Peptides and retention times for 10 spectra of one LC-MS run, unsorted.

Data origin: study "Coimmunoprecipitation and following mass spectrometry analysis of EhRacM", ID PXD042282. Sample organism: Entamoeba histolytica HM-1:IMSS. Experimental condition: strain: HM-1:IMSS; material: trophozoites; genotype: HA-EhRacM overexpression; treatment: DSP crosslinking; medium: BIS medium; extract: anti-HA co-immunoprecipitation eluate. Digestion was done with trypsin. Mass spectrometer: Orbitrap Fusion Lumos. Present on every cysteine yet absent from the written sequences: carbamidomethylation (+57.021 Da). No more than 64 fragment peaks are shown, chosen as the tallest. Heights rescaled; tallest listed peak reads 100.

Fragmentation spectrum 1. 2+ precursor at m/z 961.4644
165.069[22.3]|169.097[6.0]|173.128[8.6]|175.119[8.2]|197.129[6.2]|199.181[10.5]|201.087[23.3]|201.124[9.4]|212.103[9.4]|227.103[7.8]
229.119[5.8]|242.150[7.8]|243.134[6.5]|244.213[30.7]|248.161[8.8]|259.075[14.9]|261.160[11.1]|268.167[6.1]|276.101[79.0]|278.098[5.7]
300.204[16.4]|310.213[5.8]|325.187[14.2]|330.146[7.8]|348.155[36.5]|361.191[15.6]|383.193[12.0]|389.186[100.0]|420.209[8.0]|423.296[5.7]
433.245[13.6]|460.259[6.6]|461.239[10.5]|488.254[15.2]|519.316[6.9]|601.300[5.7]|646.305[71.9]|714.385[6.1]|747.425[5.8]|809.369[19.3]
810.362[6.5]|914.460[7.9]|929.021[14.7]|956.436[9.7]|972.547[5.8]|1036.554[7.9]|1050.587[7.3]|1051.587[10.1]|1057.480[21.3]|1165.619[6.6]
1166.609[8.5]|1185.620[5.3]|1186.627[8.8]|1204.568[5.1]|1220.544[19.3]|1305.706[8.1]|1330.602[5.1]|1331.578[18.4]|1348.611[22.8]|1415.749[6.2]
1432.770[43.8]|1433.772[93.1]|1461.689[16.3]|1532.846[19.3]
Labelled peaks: {"420.209": "y4", "646.305": "y6", "809.369": "y7", "956.436": "y8", "1057.480": "y9", "1220.544": "y10", "1348.611": "y11", "1461.689": "y12", "201.087": "b2", "348.155": "b3", "461.239": "b4", "1330.602": "y11-H2O", "1331.578": "y11-NH3", "330.146": "b3-H2O", "433.245": "a4"}
Best candidate: EAFLIQYTFYPEGSEK - 99%
Probable second peptide in the scan: M(+15.99)QIVPAVDGFVIDSAITK (2+), giving y2 248.161, b2 276.101, b3 389.186, b4 488.254, y5 519.316, y7 747.425, y10 1050.587, y14 1432.770
Recorded at 78.4 min

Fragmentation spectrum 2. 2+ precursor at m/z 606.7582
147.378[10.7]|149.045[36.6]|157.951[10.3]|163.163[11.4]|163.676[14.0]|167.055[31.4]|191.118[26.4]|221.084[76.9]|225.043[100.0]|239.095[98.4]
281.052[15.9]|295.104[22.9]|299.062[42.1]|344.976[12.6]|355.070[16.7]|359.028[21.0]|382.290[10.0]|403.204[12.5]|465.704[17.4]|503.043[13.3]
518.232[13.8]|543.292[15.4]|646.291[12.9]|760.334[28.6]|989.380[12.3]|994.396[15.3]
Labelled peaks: {"403.204": "y3", "518.232": "y4", "646.291": "y5", "760.334": "y6", "994.396": "y8", "191.118": "a2"}
Best candidate: FASM(+15.99)NQDNNR - 99%
Recorded at 17.5 min

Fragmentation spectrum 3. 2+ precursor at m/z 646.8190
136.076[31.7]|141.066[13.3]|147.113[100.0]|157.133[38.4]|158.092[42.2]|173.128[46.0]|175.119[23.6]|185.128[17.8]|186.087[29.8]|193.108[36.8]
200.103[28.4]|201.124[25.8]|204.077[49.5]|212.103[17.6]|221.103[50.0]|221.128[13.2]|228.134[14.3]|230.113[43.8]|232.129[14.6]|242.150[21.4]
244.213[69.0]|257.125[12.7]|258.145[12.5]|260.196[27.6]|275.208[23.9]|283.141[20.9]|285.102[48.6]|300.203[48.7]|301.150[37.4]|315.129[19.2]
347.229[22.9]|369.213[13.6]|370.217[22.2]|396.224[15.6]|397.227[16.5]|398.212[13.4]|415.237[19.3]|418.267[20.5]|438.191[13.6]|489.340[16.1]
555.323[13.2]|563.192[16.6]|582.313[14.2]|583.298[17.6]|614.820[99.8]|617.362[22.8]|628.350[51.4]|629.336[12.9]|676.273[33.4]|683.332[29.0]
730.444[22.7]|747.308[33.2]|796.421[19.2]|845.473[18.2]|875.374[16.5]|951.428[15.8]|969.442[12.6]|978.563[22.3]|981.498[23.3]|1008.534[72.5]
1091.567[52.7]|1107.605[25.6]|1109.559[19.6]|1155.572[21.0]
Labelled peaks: {"147.113": "y1", "260.196": "y2", "347.229": "y3", "418.267": "y4", "617.362": "y6", "730.444": "y7", "845.473": "y8", "1008.534": "y9", "1155.572": "y10", "285.102": "b2", "563.192": "b4", "676.273": "b5", "747.308": "b6", "875.374": "b7", "438.191": "b7^2+", "1091.567": "y10-CH4SO", "221.103": "b2-CH4SO", "969.442": "b9-CH4SO", "614.820": "p-CH4SO^2+", "136.076": "immonium Y"}
Best candidate: HM(+15.99)YDIAQASLK - 99%
Recorded at 42.0 min

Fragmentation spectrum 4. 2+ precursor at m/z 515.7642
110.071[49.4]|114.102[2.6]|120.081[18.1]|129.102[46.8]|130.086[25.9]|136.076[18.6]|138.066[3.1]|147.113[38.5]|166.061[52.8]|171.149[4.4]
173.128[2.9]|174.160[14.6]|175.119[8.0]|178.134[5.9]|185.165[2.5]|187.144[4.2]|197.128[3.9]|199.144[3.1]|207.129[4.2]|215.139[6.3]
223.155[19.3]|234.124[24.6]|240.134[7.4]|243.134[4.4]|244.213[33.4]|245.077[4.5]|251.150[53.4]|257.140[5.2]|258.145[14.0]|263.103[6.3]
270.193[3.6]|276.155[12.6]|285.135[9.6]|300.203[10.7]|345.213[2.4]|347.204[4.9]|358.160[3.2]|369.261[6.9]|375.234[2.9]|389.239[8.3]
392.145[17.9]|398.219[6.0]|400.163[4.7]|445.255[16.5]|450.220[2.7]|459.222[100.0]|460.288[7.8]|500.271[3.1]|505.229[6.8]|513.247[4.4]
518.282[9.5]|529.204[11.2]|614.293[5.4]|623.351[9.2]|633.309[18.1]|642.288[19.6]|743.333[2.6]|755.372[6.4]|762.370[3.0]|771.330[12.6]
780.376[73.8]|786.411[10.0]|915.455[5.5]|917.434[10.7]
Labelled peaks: {"147.113": "y1", "276.155": "y2", "389.239": "y3", "518.282": "y4", "633.309": "y5", "780.376": "y6", "917.434": "y7", "459.222": "y7^2+", "251.150": "b2", "398.219": "b3", "513.247": "b4", "642.288": "b5", "755.372": "b6", "129.102": "y1-H2O", "130.086": "y1-NH3", "258.145": "y2-H2O", "500.271": "y4-H2O", "762.370": "y6-H2O", "450.220": "y7-H2O^2+", "223.155": "a2", "614.293": "a5", "215.139": "internal EL-CO", "243.134": "internal EL", "245.077": "internal DE", "257.140": "internal HF-CO", "263.103": "internal FD", "285.135": "internal HF", "358.160": "internal DEL", "392.145": "internal FDE", "400.163": "internal HFD", "505.229": "internal FDEL", "529.204": "internal HFDE", "110.071": "immonium H", "120.081": "immonium F"}
Best candidate: IHFDELEK - 99%
Recorded at 46.2 min

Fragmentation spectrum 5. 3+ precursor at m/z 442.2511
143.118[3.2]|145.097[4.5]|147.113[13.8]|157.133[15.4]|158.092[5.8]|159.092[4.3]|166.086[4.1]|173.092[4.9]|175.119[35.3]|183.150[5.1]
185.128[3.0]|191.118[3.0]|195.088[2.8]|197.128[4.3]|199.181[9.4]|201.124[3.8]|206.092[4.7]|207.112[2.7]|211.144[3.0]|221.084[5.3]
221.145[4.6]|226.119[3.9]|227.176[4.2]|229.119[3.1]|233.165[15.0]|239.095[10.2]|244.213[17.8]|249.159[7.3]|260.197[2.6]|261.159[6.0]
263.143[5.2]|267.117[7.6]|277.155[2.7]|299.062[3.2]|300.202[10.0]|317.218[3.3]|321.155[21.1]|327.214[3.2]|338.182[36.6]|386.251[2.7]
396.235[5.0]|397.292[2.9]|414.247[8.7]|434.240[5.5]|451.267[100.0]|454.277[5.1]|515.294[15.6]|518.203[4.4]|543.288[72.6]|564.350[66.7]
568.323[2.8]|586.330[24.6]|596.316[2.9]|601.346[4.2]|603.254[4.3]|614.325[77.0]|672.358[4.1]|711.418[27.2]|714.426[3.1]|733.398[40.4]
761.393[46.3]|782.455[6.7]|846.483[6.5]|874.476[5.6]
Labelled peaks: {"175.119": "y1", "338.182": "y2", "451.267": "y3", "564.350": "y4", "711.418": "y5", "782.455": "y6", "327.214": "b3", "414.247": "b4", "543.288": "b5", "614.325": "b6", "761.393": "b7", "874.476": "b8", "158.092": "y1-NH3", "321.155": "y2-NH3", "434.240": "y3-NH3", "396.235": "b4-H2O", "263.143": "b5-H2O^2+", "596.316": "b6-H2O", "386.251": "a4", "515.294": "a5", "586.330": "a6", "733.398": "a7", "846.483": "a8", "199.181": "internal II-CO", "227.176": "internal II", "233.165": "internal FI-CO", "249.159": "internal IY-CO", "261.159": "internal FI", "277.155": "internal IY"}
Best candidate: RLGSEAFIIYR - 99%
Recorded at 58.9 min

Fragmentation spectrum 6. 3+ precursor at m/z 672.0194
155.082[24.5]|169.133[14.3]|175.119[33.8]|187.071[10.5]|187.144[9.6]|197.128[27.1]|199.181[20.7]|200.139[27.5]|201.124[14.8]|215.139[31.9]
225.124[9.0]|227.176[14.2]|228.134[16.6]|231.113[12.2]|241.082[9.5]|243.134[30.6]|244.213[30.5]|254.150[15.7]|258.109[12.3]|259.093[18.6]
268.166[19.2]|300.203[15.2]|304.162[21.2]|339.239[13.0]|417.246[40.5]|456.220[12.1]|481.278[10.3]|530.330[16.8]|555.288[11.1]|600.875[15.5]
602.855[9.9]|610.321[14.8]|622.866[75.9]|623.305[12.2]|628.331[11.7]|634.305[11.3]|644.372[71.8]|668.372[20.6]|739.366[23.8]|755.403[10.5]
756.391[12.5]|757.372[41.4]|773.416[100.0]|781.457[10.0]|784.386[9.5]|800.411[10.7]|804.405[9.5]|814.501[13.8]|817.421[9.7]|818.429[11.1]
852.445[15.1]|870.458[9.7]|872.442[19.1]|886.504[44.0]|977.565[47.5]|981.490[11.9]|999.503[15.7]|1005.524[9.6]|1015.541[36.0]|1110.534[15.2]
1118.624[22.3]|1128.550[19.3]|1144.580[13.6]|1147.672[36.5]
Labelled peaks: {"175.119": "y1", "304.162": "y2", "417.246": "y3", "530.330": "y4", "644.372": "y5", "773.416": "y6", "886.504": "y7", "1015.541": "y8", "1144.580": "y9", "243.134": "b2", "628.331": "b5", "757.372": "b6", "870.458": "b7", "999.503": "b8", "1128.550": "b9", "755.403": "y6-H2O", "756.391": "y6-NH3", "225.124": "b2-H2O", "481.278": "b4-H2O", "610.321": "b5-H2O", "739.366": "b6-H2O", "852.445": "b7-H2O", "981.490": "b8-H2O", "1110.534": "b9-H2O", "215.139": "a2", "199.181": "internal II-CO", "200.139": "internal NI-CO", "227.176": "internal II", "228.134": "internal NI", "241.082": "internal EE-H2O", "258.109": "internal QE", "259.093": "internal EE"}
Best candidate: EIKQEELEEIENIIER - 99%
Probable second peptide in the scan: VPGIYDVQVLLK (2+), giving b2 197.128, b3 254.150, y7 814.501, y8 977.565, y10 1147.672
Recorded at 77.9 min

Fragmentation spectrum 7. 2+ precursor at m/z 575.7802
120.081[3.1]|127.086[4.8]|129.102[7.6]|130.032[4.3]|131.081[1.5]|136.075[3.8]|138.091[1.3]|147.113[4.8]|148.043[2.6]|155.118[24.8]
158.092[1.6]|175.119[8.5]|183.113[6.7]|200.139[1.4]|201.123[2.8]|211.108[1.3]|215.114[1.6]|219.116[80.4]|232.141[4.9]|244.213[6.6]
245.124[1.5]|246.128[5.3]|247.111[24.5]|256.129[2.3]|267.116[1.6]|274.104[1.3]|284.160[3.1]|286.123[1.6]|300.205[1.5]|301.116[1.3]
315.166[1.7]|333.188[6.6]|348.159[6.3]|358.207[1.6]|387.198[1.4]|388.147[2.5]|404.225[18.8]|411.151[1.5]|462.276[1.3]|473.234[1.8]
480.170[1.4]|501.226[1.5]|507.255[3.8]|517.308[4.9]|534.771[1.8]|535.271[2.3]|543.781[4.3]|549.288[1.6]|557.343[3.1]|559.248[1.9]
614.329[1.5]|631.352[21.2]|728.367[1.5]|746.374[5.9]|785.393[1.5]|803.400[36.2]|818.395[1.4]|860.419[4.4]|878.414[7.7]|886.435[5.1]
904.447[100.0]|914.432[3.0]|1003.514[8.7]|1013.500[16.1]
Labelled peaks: {"175.119": "y1", "232.141": "y2", "333.188": "y3", "404.225": "y4", "517.308": "y5", "631.352": "y6", "746.374": "y7", "803.400": "y8", "904.447": "y9", "1003.514": "y10", "247.111": "b2", "348.159": "b3", "158.092": "y1-NH3", "215.114": "y2-NH3", "387.198": "y4-NH3", "614.329": "y6-NH3", "728.367": "y7-H2O", "785.393": "y8-H2O", "886.435": "y9-H2O", "183.113": "b2-CH4SO", "284.160": "b3-CH4SO", "219.116": "a2", "543.781": "p-CH4SO^2+", "201.123": "internal VT", "274.104": "internal TGD", "388.147": "internal TGDN"}
Best candidate: M(+15.99)VTGDNIATGR - 99%
Recorded at 30.5 min

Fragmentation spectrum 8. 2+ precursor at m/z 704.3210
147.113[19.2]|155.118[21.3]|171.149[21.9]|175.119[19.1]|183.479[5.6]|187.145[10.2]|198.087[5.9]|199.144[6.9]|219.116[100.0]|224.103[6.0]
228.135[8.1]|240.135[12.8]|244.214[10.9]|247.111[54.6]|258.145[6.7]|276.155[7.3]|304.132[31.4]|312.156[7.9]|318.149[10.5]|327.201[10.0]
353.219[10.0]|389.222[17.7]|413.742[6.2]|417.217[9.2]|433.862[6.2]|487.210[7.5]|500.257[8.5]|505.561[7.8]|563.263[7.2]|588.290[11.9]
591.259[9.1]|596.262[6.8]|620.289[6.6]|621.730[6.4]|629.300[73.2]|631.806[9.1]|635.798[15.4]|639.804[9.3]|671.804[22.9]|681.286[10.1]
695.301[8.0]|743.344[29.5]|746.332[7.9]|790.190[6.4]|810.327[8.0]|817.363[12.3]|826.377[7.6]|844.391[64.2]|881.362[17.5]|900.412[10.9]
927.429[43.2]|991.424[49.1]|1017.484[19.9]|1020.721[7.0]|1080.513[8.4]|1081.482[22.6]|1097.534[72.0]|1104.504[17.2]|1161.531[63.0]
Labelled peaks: {"175.119": "y1", "629.300": "y5", "743.344": "y6", "844.391": "y7", "991.424": "y8", "1104.504": "y9", "1161.531": "y10", "247.111": "b2", "304.132": "b3", "417.217": "b4", "826.377": "y7-H2O", "927.429": "y8-CH4SO", "487.210": "y8-H2O^2+", "1097.534": "y10-CH4SO", "240.135": "b3-CH4SO", "353.219": "b4-CH4SO", "500.257": "b5-CH4SO", "219.116": "a2", "389.222": "a4", "318.149": "internal GIM(+15.99)"}
Best candidate: M(+15.99)VGIM(+15.99)TNPNNER - 99%
Recorded at 32.6 min

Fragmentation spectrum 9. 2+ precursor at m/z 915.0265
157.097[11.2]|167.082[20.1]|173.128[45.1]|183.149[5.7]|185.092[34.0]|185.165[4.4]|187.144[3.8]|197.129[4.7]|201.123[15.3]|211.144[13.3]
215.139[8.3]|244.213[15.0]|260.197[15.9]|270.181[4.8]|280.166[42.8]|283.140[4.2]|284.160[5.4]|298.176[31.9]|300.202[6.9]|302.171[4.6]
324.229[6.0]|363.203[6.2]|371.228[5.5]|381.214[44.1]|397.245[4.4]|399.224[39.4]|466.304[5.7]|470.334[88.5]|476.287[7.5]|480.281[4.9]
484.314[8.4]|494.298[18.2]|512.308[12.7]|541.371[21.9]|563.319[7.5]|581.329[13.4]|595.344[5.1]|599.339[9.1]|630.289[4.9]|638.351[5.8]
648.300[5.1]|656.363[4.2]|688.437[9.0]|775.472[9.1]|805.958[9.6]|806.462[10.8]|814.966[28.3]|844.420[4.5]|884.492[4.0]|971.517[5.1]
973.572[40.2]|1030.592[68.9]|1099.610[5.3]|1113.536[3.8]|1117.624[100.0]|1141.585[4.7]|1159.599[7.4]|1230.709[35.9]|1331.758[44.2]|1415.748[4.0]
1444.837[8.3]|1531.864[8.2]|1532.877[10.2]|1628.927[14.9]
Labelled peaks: {"260.197": "y2", "470.334": "y4", "541.371": "y5", "688.437": "y6", "775.472": "y7", "973.572": "y9", "1030.592": "y10", "1117.624": "y11", "1230.709": "y12", "1331.758": "y13", "1444.837": "y14", "1531.864": "y15", "1628.927": "y16", "814.966": "y16^2+", "201.123": "b2", "298.176": "b3", "599.339": "b6", "1099.610": "y11-H2O", "805.958": "y16-H2O^2+", "280.166": "b3-H2O", "480.281": "b5-H2O", "581.329": "b6-H2O", "173.128": "a2", "270.181": "a3", "157.097": "internal PS-CO", "167.082": "internal PS-H2O", "183.149": "internal PL-CO", "185.092": "internal PS", "187.144": "internal LT-CO", "197.129": "internal VP", "211.144": "internal PL", "215.139": "internal LT", "284.160": "internal VPS", "302.171": "internal SLT", "324.229": "internal PLI", "397.245": "internal VPSL", "399.224": "internal PSLT", "512.308": "internal PSLTL", "806.462": "y16-H2O^2+ isotope", "1532.877": "y15 isotope"}
Best candidate: TVPSLTLSGPTSFAPLIK - 99%
Recorded at 81.3 min

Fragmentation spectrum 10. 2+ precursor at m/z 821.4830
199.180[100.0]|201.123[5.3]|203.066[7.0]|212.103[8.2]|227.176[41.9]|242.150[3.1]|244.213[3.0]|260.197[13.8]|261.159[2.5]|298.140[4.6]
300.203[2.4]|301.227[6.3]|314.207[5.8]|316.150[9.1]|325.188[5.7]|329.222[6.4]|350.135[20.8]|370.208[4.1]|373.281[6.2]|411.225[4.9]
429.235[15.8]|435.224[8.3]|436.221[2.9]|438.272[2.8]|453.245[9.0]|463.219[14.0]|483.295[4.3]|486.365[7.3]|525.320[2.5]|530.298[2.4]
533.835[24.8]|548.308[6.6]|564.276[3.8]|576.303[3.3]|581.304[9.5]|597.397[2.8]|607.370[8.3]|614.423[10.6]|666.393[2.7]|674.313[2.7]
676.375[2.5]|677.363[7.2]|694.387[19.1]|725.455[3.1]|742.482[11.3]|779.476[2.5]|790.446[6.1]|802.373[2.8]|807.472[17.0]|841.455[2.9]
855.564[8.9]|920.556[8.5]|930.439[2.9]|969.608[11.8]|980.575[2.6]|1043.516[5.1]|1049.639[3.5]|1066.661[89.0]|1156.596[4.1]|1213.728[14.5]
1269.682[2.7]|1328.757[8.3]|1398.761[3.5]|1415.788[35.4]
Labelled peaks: {"260.197": "y2", "373.281": "y3", "486.365": "y4", "614.423": "y5", "742.482": "y6", "855.564": "y7", "969.608": "y8", "1066.661": "y9", "533.835": "y9^2+", "1213.728": "y10", "607.370": "y10^2+", "1328.757": "y11", "1415.788": "y12", "227.176": "b2", "314.207": "b3", "429.235": "b4", "576.303": "b5", "1156.596": "b10", "1269.682": "b11", "597.397": "y5-NH3", "725.455": "y6-NH3", "1049.639": "y9-NH3", "525.320": "y9-NH3^2+", "1398.761": "y12-NH3", "411.225": "b4-H2O", "199.180": "a2", "548.308": "a5", "201.123": "internal IS", "203.066": "internal SD", "212.103": "internal PN", "242.150": "internal LQ", "298.140": "internal ISD-H2O", "316.150": "internal ISD", "325.188": "internal PNL", "350.135": "internal SDF", "370.208": "internal LQQ", "453.245": "internal PNLQ", "463.219": "internal ISDF", "483.295": "internal LQQL", "581.304": "internal PNLQQ", "694.387": "internal PNLQQL"}
Best candidate: LISDFPNLQQLIIK - 99%
Recorded at 85.5 min